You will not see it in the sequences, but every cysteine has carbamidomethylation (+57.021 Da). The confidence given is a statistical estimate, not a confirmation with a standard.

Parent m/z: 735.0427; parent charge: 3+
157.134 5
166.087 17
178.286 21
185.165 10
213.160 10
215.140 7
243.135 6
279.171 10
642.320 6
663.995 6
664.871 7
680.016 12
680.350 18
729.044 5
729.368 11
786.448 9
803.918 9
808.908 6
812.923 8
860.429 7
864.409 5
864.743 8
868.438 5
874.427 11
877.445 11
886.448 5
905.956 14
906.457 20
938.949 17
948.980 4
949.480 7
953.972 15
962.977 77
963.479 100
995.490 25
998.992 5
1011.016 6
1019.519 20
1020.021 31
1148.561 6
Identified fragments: 166.087 y1 | 215.140 a2 | 243.135 b2 | 279.171 y2 | 664.871 b12-H2O²⁺ | 729.044 precursor-H2O³⁺ | 729.368 precursor-NH3³⁺ | 803.918 b14-H2O²⁺ | 812.923 b14²⁺ | 868.438 b15-H2O²⁺ | 877.445 b15²⁺ | 905.956 b16²⁺ | 906.457 b16²⁺ 13C | 953.972 b17-H2O²⁺ | 962.977 b17²⁺ | 963.479 b17²⁺ 13C | 1019.519 b18²⁺ | 1020.021 b18²⁺ 13C
Interpretation: ELGVNQDKHLIVYDEGNLF - probable
Modifications: none | Error: +4.8 ppm | Explained intensity: 64% | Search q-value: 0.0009 | From protein: 3-mercaptopyruvate sulfurtransferase (sseA, P58388) | Location: 81-99 | Species: Escherichia coli | Order not shown by the fragments: E1-L2, G3-D14

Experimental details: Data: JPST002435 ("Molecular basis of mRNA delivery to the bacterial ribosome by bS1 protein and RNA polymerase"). Origin (species): Escherichia coli. Sample details: fraction: peptide SEC fraction 8. Proteins were digested with trypsin. Instrument: Orbitrap Fusion Lumos (fragmentation by HCD).